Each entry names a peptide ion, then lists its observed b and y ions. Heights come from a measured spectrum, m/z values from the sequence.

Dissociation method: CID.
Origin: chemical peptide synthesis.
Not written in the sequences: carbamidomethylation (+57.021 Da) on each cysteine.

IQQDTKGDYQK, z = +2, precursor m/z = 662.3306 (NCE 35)
242.150 → 35 b2+
275.171 → 5 y2+
370.208 → 9 b3+
420.217 → 7 y7++
438.235 → 82 y3+
477.730 → 1 y8++
485.235 → 22 b4+
525.249 → 6 b9++
541.759 → 59 y9++
553.262 → 9 y4+
586.283 → 12 b5+
589.278 → 14 b10++
605.789 → 55 y10++
610.283 → 71 y5+
714.378 → 8 b6+
738.378 → 22 y6+
771.400 → 5 b7+
839.426 → 66 y7+
886.427 → 96 b8+
954.453 → 64 y8+
1049.490 → 16 b9+
1082.511 → 100 y9+
1177.548 → 28 b10+

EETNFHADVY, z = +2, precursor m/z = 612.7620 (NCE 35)
182.081 → 31 y1+
259.092 → 4 b2+
281.150 → 20 y2+
360.140 → 2 b3+
376.174 → 4 y6++
379.659 → 4 b6++
396.177 → 6 y3+
415.177 → 4 b7++
467.214 → 6 y4+
472.691 → 8 b8++
474.183 → 8 b4+
483.719 → 18 y8++
522.225 → 100 b9++
548.241 → 4 y9++
604.273 → 31 y5+
621.251 → 4 b5+
751.341 → 14 y6+
758.310 → 6 b6+
829.348 → 4 b7+
865.384 → 10 y7+
944.374 → 33 b8+
966.432 → 22 y8+
1043.443 → 57 b9+

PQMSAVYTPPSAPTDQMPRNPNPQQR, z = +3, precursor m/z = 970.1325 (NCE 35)
357.159 → 3 b3+
444.191 → 1 b4+
515.228 → 3 b5+
614.297 → 7 b6+
683.344 → 8 y11++
777.360 → 5 b7+
839.908 → 4 y14++
875.426 → 1 y15++
878.408 → 12 b8+
918.942 → 4 y16++
1015.995 → 100 y18++
1066.519 → 37 y19++
1148.050 → 57 y20++
1197.585 → 25 y21++
1233.103 → 8 y22++
1276.619 → 12 y23++
1342.139 → 16 y24++
1365.680 → 3 y11+

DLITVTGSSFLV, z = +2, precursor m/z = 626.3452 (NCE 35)
229.118 → 4 b2+
231.170 → 3 y2+
342.202 → 9 b3+
378.239 → 2 y3+
443.250 → 6 b4+
465.271 → 3 y4+
542.318 → 35 b5+
552.303 → 4 y5+
609.324 → 30 y6+
643.366 → 9 b6+
700.388 → 3 b7+
710.372 → 100 y7+
787.420 → 4 b8+
809.440 → 5 y8+
874.452 → 2 b9+
910.488 → 17 y9+
1021.520 → 7 b10+
1023.572 → 2 y10+
1134.604 → 12 b11+